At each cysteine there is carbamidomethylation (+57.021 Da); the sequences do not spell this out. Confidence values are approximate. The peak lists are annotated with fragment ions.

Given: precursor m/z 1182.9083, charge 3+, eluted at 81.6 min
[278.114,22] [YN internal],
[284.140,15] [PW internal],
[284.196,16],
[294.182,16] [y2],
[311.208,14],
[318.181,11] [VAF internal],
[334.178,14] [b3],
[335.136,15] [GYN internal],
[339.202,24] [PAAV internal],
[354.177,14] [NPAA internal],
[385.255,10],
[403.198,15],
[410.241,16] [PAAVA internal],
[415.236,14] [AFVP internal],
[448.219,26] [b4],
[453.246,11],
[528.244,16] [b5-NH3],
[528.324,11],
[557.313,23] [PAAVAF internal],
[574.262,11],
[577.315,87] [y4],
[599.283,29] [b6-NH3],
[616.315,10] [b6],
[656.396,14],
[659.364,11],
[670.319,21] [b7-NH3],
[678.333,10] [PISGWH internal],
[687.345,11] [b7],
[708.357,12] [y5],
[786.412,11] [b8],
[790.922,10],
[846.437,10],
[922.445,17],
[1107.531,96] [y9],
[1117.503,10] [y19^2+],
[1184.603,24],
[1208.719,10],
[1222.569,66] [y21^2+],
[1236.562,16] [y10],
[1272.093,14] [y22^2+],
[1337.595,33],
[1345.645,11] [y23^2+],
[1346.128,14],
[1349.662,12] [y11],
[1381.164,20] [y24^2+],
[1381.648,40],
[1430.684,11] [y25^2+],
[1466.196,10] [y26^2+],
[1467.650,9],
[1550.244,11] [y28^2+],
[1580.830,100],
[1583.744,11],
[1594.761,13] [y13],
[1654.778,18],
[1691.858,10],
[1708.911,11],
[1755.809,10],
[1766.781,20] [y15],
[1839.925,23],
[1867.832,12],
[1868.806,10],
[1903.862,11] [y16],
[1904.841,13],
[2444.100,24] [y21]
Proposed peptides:
1. IGYNPAAVAFVPISGWHGDNMLEPSTNMPWFK, probability 99%
Modifications: none
Calculated monoisotopic mass: 3545.6901 Da
Bond coverage: 18 of 31
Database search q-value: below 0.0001
From protein: Elongation factor 1-alpha 1 (eEF1alpha1, P08736)
Organism: Drosophila melanogaster
Observed mass: 3545.703 Da
Residues whose order the peaks leave open: I1-Y3, P5-A6, P12-I13, S14-W16, G18-D19, N20-M21, P24-N27, P29-W30, F31-K32

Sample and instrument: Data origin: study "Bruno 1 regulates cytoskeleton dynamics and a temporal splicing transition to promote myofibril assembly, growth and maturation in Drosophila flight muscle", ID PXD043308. Species of origin: Drosophila melanogaster. Experimental condition: material: flight muscle. Protein digestion was performed with trypsin. Fragmentation by HCD; spectra measured on Q Exactive HF.